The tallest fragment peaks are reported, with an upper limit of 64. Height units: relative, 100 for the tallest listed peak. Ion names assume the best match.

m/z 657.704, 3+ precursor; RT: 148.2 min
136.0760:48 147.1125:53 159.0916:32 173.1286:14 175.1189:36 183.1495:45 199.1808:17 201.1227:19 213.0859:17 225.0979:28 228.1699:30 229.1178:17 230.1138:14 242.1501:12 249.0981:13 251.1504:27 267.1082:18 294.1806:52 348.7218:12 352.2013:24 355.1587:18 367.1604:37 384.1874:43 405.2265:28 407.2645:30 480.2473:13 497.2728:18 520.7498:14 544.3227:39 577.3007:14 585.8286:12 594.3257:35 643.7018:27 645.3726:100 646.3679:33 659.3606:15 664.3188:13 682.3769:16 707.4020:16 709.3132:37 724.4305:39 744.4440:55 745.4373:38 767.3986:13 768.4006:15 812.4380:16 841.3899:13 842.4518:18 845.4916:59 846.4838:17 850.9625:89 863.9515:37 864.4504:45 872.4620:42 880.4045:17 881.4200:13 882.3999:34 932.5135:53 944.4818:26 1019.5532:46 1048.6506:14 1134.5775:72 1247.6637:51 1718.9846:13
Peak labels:
- y1 +K, 147.1125
- y2 +F, 294.1806
- y3 +L, 407.2645
- y4 +H, 544.3227
- y5 +T, 645.3726
- y6 +V, 744.4440
- y7 +T, 845.4916
- y8 +S, 932.5135
- y9 +S, 1019.5532
- y10 +D, 1134.5775
- y11 +L, 1247.6637
- y15++, 850.9625
- b6, 724.4305
- y15-NH3++, 842.4518
- b5-NH3, 594.3257
- b6-NH3, 707.4020
- internal TV-CO, 173.1286
- internal TV, 201.1227
- internal PD, 213.0859
- internal LD, 229.1178
- internal HL, 251.1504
- internal PDKLLD, 682.3769
First choice: [+43.0058]-KVPDKLLDSSTVTHLFK
Conf.: near certain
Other contenders: nothing close
PTMs: carbamylation on the N-terminus
Chemical formula: C89H147N23O27
Matched intensity: 48%
Precursor neutral mass: 1970.090 Da
Order not fixed by the main ion series: K1-V2, P3-L6

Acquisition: The sample derives from Homo sapiens. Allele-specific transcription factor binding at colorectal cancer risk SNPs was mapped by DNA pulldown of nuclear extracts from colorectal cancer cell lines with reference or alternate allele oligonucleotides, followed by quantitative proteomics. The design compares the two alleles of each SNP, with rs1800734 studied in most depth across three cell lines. The sample: strain: LoVo. The peptides come from proteins digested with trypsin. The experiment used HCD for fragmentation.